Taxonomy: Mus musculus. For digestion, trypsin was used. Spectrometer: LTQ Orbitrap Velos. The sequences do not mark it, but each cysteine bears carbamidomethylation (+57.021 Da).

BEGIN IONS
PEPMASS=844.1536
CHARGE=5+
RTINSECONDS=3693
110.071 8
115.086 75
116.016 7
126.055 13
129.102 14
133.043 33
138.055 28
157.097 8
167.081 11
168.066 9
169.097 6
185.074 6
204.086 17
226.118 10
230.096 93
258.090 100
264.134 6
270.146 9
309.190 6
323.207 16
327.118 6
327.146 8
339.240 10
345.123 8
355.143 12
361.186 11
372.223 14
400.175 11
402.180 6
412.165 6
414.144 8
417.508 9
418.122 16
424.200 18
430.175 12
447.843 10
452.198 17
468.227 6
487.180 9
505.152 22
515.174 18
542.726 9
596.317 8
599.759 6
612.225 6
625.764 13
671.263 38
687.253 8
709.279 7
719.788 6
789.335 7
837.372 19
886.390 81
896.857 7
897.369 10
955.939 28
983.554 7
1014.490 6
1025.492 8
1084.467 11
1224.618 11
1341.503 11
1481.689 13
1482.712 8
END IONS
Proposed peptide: SPCCPPKPCPCPPPCPCPCPATCPCPLKPPCCPQK
Est. probability: 90%
Alternatives: n/a
Mods: only the fixed ones; Formula: C174H274N50O50S11; Monoisotopic mass: 4215.7363 Da; Mass error: -1.1 ppm; Share of listed intensity explained: 44%; Protein's organism: Mus musculus; Order not shown by the fragments: S1-C3, P5-C9, P10-C11, P13-C15, P16-C19, P20-C23, P24-C25, P26-L27, P30-C32, P33-K35
Interpreted peaks: {"y3+": 372.223, "y6+": 789.335, "y7+": 886.390, "y8+": 1014.490, "y10+": 1224.618, "y12+": 1481.689, "y16++": 955.939, "b3+": 345.123, "b4+": 505.152, "b9++": 542.726, "b11++": 671.263, "b12++": 719.788, "b15++": 896.857, "y1-H2O+": 129.102, "b2-H2O+": 167.081, "a2+": 157.097, "PAT internal": 270.146, "PPK internal": 323.207, "PLK internal": 339.240, "CPP internal": 355.143, "PCC internal": 418.122, "CPAT internal": 430.175, "PCPP internal": 452.198, "PCPL internal": 468.227, "PCCP internal": 515.174, "PCPLK internal": 596.317, "PCCPP internal": 612.225, "PCPATC internal": 687.253, "PCPCPP internal": 709.279, "C(cam) immonium": 133.043}